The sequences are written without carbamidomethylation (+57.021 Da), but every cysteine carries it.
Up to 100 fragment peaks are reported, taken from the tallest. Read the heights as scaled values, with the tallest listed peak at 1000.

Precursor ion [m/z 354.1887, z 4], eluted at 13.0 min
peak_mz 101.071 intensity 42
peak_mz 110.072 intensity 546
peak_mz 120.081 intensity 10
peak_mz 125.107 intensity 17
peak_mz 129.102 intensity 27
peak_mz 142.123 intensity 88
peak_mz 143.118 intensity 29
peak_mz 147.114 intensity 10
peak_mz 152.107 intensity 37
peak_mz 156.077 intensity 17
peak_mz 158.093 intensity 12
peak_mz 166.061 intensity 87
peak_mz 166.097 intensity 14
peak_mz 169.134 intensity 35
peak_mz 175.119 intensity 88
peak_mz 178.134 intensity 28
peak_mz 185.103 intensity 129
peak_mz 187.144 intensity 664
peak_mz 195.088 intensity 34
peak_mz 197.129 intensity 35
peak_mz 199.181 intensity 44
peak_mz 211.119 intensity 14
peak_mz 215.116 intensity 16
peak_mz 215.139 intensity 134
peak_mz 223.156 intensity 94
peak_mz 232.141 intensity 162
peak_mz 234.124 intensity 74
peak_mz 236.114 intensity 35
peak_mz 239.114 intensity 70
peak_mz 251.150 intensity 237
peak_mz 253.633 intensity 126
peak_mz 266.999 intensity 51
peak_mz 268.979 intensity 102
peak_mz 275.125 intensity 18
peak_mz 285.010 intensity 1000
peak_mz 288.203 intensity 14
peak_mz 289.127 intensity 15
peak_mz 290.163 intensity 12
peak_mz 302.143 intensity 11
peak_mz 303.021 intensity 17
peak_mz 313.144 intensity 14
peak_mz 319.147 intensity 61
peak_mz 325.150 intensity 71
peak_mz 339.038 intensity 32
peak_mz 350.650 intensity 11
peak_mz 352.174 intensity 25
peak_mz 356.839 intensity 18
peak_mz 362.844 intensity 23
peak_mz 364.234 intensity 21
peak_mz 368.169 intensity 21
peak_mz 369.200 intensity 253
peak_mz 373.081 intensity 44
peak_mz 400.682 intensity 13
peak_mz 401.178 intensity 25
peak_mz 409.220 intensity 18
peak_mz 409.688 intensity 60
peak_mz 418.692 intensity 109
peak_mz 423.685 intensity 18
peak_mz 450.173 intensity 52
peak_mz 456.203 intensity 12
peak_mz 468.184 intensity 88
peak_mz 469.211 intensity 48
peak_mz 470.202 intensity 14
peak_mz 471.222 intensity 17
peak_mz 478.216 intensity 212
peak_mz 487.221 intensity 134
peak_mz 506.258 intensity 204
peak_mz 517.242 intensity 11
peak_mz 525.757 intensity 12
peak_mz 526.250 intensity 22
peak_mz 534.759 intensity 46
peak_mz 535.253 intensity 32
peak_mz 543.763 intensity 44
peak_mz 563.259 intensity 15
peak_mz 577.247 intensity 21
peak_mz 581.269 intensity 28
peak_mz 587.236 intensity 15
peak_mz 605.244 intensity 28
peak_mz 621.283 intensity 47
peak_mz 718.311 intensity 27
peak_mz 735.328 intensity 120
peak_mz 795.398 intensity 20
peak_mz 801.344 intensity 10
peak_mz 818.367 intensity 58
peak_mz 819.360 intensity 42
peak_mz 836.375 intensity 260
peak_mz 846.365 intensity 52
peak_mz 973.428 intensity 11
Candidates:
* LTILHTNDHHGR, 99%
Theoretical neutral mass: 1412.7273 Da
Explained intensity: 63%
Backbone bonds with an ion: 10 of 11
Source protein: 5'-nucleotidase (nutA, Q9KQ30)
Residues: 38-49
Precursor neutral mass: 1412.726 Da
Order not shown by the fragments: L1-T2
Peaks accounted for:
| m/z | ion |
|---|---|
| 187.144 | a2 |
| 110.072 | imm H |
| 836.375 | y7 |
| 369.200 | y3 |
| 251.150 | int(LH) |
| 478.216 | y8-H2O^2 |
| 506.258 | y4 |
| 232.141 | y2 |
| 215.139 | b2 |
| 487.221 | y8^2 |
| 185.103 | y3^2 |
| 253.633 | y4^2 |
| 735.328 | y6 |
| 418.692 | y7^2 |
| 223.156 | int(LH-CO) |
| 468.184 | int(HTND) |
| 175.119 | y1 |
| 325.150 | y8^3 |
| 239.114 | int(HT) |
| 409.688 | y7-H2O^2 |
| 818.367 | y7-H2O |
| 621.283 | y5 |
| 534.759 | y9-H2O^2 |
| 543.763 | y9^2 |
| 197.129 | b2-H2O |
| 195.088 | int(HG) |
| 535.253 | y9-NH3^2 |
| 352.174 | y3-NH3 |
| 362.844 | y9^3 |
| 368.169 | y6^2 |
| 364.234 | int(ILH) |
| 275.125 | int(HH) |
| 215.116 | y2-NH3 |
| 211.119 | int(HT-CO) |
| 158.093 | y1-NH3 |
| 302.143 | y5-H2O^2 |
| 973.428 | y8 |

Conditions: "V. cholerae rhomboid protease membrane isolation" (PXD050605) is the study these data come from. Sample organism: Vibrio cholerae O1 biovar El Tor str. N16961. Recorded for this sample: strain: N16961; material: membrane fraction; fraction: gel band 10. Protease: trypsin. Measurements were performed with Orbitrap Fusion Lumos as the instrument.